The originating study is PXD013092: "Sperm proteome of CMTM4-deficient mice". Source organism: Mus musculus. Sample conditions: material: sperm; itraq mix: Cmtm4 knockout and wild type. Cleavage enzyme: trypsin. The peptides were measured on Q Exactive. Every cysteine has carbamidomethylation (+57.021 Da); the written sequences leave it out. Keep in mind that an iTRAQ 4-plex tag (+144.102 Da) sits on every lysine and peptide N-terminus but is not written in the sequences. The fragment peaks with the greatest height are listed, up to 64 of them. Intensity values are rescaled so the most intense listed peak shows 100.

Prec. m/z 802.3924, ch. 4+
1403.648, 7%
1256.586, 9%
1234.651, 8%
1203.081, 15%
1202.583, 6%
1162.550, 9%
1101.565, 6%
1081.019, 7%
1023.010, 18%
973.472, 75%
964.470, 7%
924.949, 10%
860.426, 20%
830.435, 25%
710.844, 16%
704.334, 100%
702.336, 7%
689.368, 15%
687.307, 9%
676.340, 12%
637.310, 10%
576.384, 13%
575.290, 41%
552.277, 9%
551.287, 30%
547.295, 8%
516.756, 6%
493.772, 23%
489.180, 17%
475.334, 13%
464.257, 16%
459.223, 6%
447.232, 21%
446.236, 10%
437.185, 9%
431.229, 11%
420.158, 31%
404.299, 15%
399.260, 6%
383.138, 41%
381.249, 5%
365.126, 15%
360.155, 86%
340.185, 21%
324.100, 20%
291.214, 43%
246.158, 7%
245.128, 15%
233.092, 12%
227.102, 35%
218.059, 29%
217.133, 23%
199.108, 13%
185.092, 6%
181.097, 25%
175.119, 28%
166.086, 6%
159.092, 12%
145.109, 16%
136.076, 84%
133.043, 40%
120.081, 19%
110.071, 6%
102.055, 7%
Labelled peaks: 175.119 (y1), 446.236 (y4), 830.435 (y8), 493.772 (y9++), 1101.565 (y10), 551.287 (y10++), 637.310 (y12++), 710.844 (y13++), 860.426 (y15++), 924.949 (y16++), 973.472 (y17++), 1023.010 (y18++), 1202.583 (y21++), 246.158 (b1), 447.232 (b3), 575.290 (b4), 704.334 (b5), 1162.550 (b9), 1256.586 (y12-NH3), 1403.648 (y13-NH3), 702.336 (y13-NH3++), 964.470 (y17-H2O++), 687.307 (b5-NH3), 547.295 (a4), 676.340 (a5), 185.092 (internal PS), 199.108 (internal PE-CO), 217.133 (internal PF-CO), 227.102 (internal PE), 245.128 (internal PF), 340.185 (internal PEL), 360.155 (internal PFD), 459.223 (internal VPFD), 102.055 (imm(E)), 120.081 (imm(F)), 159.092 (imm(W)), 145.109 (intact tag), 1203.081 (y21++ iso1)
Likeliest peptide: TSNQEVPFDVPELWFGDDRPSLSPSSR
Reliability: 0.99
Alternative assignments: none
Modifications: only the fixed ones
Formula: C139[13C]3H212N37[15N]O47
Calculated mass: 3205.5438 Da
Bond coverage: 16 of 26
Observed mass: 3205.540 Da